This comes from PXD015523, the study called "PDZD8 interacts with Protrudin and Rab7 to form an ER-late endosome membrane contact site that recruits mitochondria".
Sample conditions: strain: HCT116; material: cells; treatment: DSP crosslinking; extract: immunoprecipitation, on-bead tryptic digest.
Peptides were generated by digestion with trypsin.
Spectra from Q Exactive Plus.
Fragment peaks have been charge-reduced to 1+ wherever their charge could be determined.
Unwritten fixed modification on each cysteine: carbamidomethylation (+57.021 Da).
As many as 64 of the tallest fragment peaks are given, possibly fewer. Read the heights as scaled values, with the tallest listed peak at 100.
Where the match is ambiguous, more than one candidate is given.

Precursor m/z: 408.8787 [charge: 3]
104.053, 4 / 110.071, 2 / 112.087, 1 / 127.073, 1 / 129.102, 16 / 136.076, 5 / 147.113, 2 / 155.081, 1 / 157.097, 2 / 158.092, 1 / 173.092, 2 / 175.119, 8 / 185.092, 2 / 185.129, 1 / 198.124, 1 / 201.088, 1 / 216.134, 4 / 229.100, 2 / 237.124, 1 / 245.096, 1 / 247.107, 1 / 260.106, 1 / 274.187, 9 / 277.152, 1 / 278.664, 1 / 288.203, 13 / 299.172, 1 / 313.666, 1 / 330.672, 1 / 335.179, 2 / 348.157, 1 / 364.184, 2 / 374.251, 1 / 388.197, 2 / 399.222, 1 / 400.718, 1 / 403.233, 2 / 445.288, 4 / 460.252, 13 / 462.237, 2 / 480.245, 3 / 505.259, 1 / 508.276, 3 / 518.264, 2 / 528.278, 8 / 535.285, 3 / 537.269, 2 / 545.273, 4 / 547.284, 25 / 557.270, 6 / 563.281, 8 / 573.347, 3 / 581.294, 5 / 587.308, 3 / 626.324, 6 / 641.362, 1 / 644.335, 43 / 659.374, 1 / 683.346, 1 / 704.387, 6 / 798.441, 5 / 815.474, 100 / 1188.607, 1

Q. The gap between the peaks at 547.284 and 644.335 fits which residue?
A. The residue matching the gap of 97.051 is proline (P), residue mass 97.053.

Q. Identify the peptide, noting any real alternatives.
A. SKYTTPSGEVR
Match probability: 0.98

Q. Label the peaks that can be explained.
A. 175.119 [y(1)]; 274.187 [y(2)]; 403.233 [y(3)]; 460.252 [y(4)]; 547.284 [y(5)]; 644.335 [y(6)]; 505.259 [y(9)^2]; 216.134 [b(2)]; 480.245 [b(4)]; 581.294 [b(5)]; 158.092 [y(1)-NH3]; 626.324 [y(6)-H2O]; 313.666 [y(6)-H2O^2]; 198.124 [b(2)-H2O]; 462.237 [b(4)-H2O]; 563.281 [b(5)-H2O]; 330.672 [b(6)-H2O^2]; 112.087 [Imm-R-NH3]; 136.076 [Imm-Y]

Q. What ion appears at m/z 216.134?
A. The annotation at m/z 216.134 is b(2), which stands for the first 2 residues (SK), charge 1+.